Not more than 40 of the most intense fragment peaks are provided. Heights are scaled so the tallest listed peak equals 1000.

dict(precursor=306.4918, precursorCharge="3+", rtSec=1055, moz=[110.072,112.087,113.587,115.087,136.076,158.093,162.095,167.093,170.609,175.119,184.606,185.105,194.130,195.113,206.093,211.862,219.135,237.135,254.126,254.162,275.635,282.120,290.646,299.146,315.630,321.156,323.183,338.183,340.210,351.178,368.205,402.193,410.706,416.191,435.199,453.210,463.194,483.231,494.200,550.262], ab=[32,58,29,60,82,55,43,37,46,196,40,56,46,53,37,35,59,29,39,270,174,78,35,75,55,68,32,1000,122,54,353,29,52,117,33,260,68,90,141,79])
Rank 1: PRNPDYR
Probability: 0.99
PTMs: none; Chemical formula: C39H60N14O12; Bonds covered: 6 of 6; Protein: Desmoplakin (DSP, P15924); Position in protein: 450-456; Species: Homo sapiens; Measured neutral mass: 916.454 Da; Order taken from the database: none
Identified fragments: 338.183 -> y2; 368.205 -> b3; 254.162 -> b2; 453.210 -> y3; 175.119 -> y1; 275.635 -> y4^2+; 340.210 -> a3; 483.231 -> internal RNPD; 136.076 -> immonium Y; 550.262 -> y4; 321.156 -> y2-NH3; 112.087 -> immonium R-NH3; 158.093 -> y1-NH3; 351.178 -> b3-NH3; 410.706 -> y6^2+; 184.606 -> b3^2+; 290.646 -> b5^2+; 435.199 -> y3-H2O; 237.135 -> b2-NH3; 402.193 -> y6-NH3^2+

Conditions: Material from Homo sapiens was analysed. The sample: material: stimulated saliva; extract: LysC and trypsin digest; method: nano-LC C18 reversed phase, Q Exactive HF, top12 DDA HCD. The digesting enzyme was trypsin. The method of fragmentation was HCD.